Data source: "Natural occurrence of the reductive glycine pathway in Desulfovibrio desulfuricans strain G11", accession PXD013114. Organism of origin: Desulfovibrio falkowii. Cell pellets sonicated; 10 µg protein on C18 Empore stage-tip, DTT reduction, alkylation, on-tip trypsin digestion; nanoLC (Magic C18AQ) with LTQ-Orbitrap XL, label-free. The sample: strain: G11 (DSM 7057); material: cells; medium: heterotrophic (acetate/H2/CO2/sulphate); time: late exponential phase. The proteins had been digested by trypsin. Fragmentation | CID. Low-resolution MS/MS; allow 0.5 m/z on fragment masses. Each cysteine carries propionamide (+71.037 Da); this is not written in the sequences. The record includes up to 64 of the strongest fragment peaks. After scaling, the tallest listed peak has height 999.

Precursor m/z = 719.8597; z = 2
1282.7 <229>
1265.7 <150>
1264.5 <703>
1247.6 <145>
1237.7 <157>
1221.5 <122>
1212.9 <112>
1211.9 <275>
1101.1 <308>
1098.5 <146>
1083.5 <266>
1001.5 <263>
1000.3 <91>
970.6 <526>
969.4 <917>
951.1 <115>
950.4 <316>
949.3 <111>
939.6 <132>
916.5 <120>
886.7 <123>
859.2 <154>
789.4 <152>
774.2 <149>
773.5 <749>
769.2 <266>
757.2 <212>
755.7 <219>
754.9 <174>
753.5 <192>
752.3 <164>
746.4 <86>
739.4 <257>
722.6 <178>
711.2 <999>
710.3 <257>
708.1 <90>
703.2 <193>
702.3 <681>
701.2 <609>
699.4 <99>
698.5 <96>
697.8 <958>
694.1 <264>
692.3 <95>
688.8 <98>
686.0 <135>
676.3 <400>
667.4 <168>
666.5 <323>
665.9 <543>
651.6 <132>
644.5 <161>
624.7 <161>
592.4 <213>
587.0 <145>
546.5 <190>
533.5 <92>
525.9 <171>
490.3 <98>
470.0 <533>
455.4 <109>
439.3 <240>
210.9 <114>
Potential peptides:
- ARLECEINTYR: high, 99%
Mods: only the fixed ones
Elemental formula: C60H99N19O20S
Calculated monoisotopic mass: 1437.7034 Da
Intensity explained: 36%
Bond coverage: 5 of 10
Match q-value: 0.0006
Explained peaks: b2-NH3 (210.9) | y3 (439.3) | b4 (470.0) | y5 (666.5) | y5 M+1 (667.4) | p-H2O 2+ (711.2) | b6 (773.5) | y7 (969.4) | y7 M+1 (970.6) | b8 (1000.3) | b9-H2O (1083.5) | y8 (1098.5) | b10 (1264.5) | b10 M+1 (1265.7)